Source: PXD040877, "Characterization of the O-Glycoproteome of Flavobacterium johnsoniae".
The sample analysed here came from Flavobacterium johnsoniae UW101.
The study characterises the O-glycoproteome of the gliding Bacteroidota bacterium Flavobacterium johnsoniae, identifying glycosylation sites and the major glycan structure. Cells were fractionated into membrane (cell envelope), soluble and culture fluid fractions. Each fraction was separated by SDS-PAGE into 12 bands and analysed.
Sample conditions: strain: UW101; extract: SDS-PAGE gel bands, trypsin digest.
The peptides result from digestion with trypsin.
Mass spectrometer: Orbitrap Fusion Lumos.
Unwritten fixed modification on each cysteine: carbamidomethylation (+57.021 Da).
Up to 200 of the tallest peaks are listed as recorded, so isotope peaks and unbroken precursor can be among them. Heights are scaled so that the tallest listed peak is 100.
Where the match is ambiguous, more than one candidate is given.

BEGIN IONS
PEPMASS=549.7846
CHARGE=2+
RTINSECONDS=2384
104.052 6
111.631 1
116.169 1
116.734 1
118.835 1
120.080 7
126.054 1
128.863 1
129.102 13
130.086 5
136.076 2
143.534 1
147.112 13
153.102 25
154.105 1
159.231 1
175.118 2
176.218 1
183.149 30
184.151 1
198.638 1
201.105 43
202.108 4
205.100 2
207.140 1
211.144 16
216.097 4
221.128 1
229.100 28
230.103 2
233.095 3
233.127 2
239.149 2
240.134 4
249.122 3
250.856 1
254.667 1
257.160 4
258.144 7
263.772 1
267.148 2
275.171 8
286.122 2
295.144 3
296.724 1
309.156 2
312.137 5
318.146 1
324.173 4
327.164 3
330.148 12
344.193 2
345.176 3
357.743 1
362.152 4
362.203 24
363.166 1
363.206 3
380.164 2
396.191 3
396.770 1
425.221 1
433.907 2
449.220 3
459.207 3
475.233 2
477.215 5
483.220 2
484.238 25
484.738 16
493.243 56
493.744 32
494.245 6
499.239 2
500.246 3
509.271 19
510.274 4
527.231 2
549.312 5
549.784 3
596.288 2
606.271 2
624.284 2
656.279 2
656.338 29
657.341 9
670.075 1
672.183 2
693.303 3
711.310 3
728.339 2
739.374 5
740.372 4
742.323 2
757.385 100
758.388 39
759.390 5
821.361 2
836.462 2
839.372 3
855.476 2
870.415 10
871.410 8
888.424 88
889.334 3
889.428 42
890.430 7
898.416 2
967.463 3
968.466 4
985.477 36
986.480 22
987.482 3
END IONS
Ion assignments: y1+ = 147.112; y2+ = 275.171; y3+ = 362.203; y4+ = 509.271; y5+ = 656.338; y6+ = 757.385; y7+ = 888.424; y8+ = 985.477; y8++ = 493.243; b2+ = 211.144; y1-H2O+ = 129.102; y1-NH3+ = 130.086; y2-H2O+ = 257.160; y2-NH3+ = 258.144; y3-H2O+ = 344.193; y3-NH3+ = 345.176; y6-H2O+ = 739.374; y7-H2O+ = 870.415; y8-H2O+ = 967.463; y8-H2O++ = 484.238; b3-H2O+ = 324.173; b4-H2O+ = 425.221; a2+ = 183.149; prec++ = 549.784; internal-PM-CO = 201.105; internal-MT-CO = 205.100; internal-SQ = 216.097; internal-TF-CO = 221.128; internal-PM = 229.100; internal-MT = 233.095; internal-TF = 249.122; internal-FF-CO = 267.148; internal-FF = 295.144; internal-PMT-H2O = 312.137; internal-PMT = 330.148; internal-MTF-H2O = 362.152; internal-FSQ = 363.166; internal-MTF = 380.164; internal-TFF = 396.191; internal-PMTF = 477.215; internal-TFFS = 483.220; internal-MTFF = 527.231; internal-PMTFF = 624.284; internal-PMTFFS = 711.310; imm(M) = 104.052; imm(F) = 120.080; a2+ isotope = 184.151; internal-PM-CO isotope = 202.108; internal-PM isotope = 230.103; y3+ isotope = 363.206; y8-H2O++ isotope = 484.738; y8++ isotope = 493.744; y8++ 2nd isotope = 494.245; y4+ isotope = 510.274; y5+ isotope = 657.341; y6-H2O+ isotope = 740.372; y6+ isotope = 758.388; y6+ 2nd isotope = 759.390; y7+ isotope = 889.428; y7+ 2nd isotope = 890.430; y8+ isotope = 986.480; y8+ 2nd isotope = 987.482
Candidate sequences:
1. LPMTFFSQK 99%
Chemical formula: C52H79N11O13S; Monoisotopic mass: 1097.5580 Da; Matched intensity: 87%; Cleavages seen: 8 of 8; Protein match: ABC transporter related (Fjoh_2815, A5FG40); Organism: Flavobacterium johnsoniae; Measured neutral mass: 1097.555 Da; Order not fixed by the main ion series: none